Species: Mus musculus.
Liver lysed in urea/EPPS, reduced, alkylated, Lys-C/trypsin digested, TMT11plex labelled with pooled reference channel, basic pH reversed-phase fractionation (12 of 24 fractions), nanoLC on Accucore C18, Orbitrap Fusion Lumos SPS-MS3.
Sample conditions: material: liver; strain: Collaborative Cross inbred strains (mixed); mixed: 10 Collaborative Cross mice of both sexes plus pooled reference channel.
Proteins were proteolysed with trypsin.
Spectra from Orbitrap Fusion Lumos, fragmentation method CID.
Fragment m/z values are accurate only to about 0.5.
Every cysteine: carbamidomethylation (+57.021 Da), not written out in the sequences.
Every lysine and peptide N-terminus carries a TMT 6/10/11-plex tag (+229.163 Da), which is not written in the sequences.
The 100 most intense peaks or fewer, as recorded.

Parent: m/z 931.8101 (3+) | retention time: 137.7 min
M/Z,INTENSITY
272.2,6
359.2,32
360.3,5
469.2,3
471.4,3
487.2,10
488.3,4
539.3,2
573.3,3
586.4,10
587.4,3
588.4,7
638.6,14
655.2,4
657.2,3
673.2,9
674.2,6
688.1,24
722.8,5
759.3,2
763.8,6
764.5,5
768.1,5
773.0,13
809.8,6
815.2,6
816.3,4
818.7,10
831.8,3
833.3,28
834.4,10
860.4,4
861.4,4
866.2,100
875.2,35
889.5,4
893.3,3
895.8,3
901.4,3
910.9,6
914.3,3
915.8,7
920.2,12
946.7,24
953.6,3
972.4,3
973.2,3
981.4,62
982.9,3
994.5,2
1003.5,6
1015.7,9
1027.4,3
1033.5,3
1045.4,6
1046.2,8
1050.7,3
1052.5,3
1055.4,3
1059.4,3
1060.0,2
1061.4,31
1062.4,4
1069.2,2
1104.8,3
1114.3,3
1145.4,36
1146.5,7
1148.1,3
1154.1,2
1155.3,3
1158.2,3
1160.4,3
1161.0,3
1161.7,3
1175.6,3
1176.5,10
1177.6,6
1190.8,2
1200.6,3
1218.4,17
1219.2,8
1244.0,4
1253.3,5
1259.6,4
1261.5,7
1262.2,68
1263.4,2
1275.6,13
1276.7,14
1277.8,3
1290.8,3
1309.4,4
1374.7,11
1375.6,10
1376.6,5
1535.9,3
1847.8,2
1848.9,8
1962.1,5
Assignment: QLADSSMDVVVCTLVLCSVQSPR 99%
PTMs: only the fixed ones
Formula: C114[13C]4H202N31[15N]O39S3
Source protein: Thiol S-methyltransferase TMT1B (Tmt1b, Q9DD20)
Residues: 132-154
Peak labels:
* 272.2 = y2
* 359.2 = y3
* 360.3 = y3 iso1
* 469.2 = y4-H2O
* 471.4 = b2
* 487.2 = y4
* 488.3 = y4 iso1
* 586.4 = y5
* 587.4 = y5 iso1
* 638.6 = b10++
* 673.2 = y6
* 688.1 = b11++
* 818.7 = b13++
* 833.3 = y7
* 834.4 = y7 iso1
* 866.2 = b14-H2O++
* 875.2 = b14++
* 981.4 = b16++
* 1061.4 = b17++
* 1069.2 = y19++
* 1145.4 = b19-H2O++
* 1176.5 = b9
* 1177.6 = b9 iso1
* 1218.4 = b20++ or y22++
* 1259.6 = y11
* 1275.6 = b10
* 1374.7 = b11
* 1375.6 = b11 iso1
* 1847.8 = b15